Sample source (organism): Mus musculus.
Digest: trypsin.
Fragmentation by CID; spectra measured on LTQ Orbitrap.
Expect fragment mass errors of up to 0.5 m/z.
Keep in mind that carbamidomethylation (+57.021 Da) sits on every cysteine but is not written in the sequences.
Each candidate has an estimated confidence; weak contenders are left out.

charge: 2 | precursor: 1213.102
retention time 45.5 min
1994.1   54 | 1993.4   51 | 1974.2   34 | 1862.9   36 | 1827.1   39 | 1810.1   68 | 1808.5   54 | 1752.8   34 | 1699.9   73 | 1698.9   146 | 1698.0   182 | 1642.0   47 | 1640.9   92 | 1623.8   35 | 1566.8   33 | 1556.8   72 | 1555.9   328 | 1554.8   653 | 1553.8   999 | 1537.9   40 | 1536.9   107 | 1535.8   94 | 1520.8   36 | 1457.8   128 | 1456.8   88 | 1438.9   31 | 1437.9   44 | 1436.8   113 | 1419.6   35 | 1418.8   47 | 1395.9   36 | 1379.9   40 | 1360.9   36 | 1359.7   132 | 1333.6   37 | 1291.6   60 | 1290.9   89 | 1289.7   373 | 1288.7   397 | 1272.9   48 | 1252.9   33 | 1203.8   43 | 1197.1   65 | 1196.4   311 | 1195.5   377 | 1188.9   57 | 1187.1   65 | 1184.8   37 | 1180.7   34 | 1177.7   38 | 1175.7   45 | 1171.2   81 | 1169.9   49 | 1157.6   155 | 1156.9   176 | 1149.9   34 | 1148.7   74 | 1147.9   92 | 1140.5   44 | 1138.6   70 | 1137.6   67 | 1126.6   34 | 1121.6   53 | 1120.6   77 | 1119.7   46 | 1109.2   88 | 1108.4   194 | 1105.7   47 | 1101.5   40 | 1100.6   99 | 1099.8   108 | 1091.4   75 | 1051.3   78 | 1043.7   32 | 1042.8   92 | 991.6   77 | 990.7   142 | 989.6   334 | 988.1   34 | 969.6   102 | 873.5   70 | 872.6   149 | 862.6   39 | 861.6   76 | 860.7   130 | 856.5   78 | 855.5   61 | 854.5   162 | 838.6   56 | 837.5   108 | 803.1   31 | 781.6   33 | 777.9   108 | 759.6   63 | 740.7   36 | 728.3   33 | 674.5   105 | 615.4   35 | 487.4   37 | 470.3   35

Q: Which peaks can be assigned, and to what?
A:
674.5 y5
860.7 y7
989.6 y8
1288.7 y11
1359.7 y12
1456.8 y13
1553.8 y14
777.9 y14^2+
1640.9 y15
1698.0 y16
1051.3 y19^2+
1108.4 y20^2+
1156.9 y21^2+
872.6 b8
969.6 b9
1137.6 b11
1436.8 b14
1535.8 y14-H2O
1536.9 y14-NH3
1623.8 y15-NH3
1147.9 y21-H2O^2+
854.5 b8-H2O
1119.7 b11-H2O
1120.6 b11-NH3
1418.8 b14-H2O
1862.9 b18-NH3
861.6 y7 iso1
873.5 b8 iso1
990.7 y8 iso1
1121.6 b11-NH3 iso1
1289.7 y11 iso1
1360.9 y12 iso1
1437.9 b14 iso1
1554.8 y14 iso1
1642.0 y15 iso1
1698.9 y16 iso1

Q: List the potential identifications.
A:
  IPNQFQGSPPAPSDESVKIEER	near certain, 99%

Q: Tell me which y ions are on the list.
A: y5, y7, y8, y11, y12, y13, y14, y15, y16, y19, y20 and y21.

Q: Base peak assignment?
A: Ion: y14. m/z: 1553.8. Corresponds to the last 14 residues (PPAPSDESVKIEER), charge 1+.

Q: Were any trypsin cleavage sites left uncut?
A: The sequence shows 1: after K18.